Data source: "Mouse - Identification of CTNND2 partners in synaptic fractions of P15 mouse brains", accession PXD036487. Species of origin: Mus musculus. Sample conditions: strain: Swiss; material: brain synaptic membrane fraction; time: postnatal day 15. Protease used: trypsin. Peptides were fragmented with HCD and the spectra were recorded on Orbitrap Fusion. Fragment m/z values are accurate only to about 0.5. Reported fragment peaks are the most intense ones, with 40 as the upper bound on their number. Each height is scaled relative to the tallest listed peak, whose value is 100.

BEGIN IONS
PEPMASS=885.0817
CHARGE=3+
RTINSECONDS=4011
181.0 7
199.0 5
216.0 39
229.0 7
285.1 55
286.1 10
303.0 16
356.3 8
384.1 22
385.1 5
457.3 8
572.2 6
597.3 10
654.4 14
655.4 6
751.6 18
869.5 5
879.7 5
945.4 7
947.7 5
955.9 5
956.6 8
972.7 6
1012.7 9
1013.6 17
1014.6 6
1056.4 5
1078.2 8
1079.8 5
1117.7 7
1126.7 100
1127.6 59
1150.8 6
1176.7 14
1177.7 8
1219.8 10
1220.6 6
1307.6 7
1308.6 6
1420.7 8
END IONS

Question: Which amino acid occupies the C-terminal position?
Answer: Lysine, symbol K.

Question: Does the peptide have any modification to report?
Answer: No modification to report.

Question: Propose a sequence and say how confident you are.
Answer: {"SQSVPMLDDEMLMYGSSKGPPQQK": "confident, 99%"}

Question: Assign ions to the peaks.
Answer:
b2-NH3	199.0
b2	216.0
b3-H2O	285.1
b3	303.0
b4-H2O	384.1
b4-H2O M+1	385.1
y5	597.3
y6	654.4
y6 M+1	655.4
y20+++	751.6
y8	869.5
a9	945.4
y17++	955.9
y9	956.6
y18++	1012.7
y10	1013.6
y10 M+1	1014.6
y19++	1078.2
y20++	1126.7
y11	1176.7
y11 M+1	1177.7
y22++	1219.8
y12	1307.6
y12 M+1	1308.6
y13	1420.7

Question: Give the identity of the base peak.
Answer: What appears at m/z 1126.7 is y20++, namely the last 20 residues (PMLDDEMLMYGSSKGPPQQK), charge 2+.

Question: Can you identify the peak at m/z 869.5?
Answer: You are looking at y8 at m/z 869.5, which corresponds to the last 8 residues (SKGPPQQK), charge 1+.